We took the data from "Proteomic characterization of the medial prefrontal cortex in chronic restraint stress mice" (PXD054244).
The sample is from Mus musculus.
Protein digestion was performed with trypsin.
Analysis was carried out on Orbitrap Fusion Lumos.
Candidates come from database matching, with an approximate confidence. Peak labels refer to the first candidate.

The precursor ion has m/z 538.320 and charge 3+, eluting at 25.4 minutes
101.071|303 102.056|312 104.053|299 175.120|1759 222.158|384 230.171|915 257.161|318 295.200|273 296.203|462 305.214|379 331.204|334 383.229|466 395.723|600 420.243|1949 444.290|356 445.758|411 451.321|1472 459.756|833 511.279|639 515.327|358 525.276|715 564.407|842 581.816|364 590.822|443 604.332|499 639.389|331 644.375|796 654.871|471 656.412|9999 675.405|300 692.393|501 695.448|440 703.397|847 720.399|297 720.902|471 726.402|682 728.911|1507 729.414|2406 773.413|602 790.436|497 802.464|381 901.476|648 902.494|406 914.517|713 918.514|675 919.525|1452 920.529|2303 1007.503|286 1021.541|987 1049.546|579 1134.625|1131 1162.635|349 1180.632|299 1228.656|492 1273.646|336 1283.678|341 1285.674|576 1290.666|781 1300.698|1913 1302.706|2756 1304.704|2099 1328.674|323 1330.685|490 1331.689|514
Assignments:
* 101.071 = Q immonium
* 102.056 = E immonium
* 104.053 = M immonium
* 331.204 = b3++
* 395.723 = b4++
* 451.321 = y1
* 459.756 = b5++
* 515.327 = b2-NH3
* 525.276 = b6++
* 564.407 = y2
* 581.816 = b7++
* 644.375 = b3-NH3
* 695.448 = y3
* 773.413 = b4-NH3
* 790.436 = b4
* 901.476 = b5-NH3
* 918.514 = b5
* 1049.546 = b6
* 1134.625 = y7-H2O
* 1162.635 = b7
Leading candidate: [TMTpro]-RAEEQMLK[TMTpro]
Assignment confidence: 99%
Modifications: a TMTpro tag on the N-terminus and a TMTpro tag on K8
Formula: C57[13C]14H123N15[15N]4O20S
Theoretical neutral mass: 1611.9264 Da
Protein's organism: Mus musculus
Observed mass: 1611.938 Da
Order taken from the database: R1-E3